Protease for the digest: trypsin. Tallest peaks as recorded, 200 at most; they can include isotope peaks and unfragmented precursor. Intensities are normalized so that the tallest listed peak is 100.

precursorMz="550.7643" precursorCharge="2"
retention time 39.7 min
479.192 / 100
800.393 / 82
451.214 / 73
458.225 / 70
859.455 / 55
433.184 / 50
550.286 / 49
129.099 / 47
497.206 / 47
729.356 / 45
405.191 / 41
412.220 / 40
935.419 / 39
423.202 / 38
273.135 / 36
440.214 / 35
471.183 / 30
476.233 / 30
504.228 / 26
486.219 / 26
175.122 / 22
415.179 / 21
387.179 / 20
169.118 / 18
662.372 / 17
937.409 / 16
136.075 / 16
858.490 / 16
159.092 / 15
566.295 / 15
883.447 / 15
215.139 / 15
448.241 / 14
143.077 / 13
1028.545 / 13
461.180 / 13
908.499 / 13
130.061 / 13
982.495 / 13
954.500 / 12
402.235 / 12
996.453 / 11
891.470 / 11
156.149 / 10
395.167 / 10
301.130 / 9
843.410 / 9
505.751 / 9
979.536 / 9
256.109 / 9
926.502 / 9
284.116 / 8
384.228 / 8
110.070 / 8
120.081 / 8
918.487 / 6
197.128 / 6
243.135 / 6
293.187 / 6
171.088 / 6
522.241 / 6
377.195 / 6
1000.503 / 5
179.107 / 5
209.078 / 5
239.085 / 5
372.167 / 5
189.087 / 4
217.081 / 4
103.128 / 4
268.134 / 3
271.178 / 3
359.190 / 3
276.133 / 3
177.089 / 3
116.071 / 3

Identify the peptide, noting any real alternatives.
NWAYDYLR (0.95)

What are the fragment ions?
136.075: imm Y
159.092: imm W
175.122: y1
271.178: y2-17
273.135: a2
301.130: b2
372.167: b3
566.295: y4
729.356: y5
800.393: y6

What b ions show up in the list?
b2 and b3.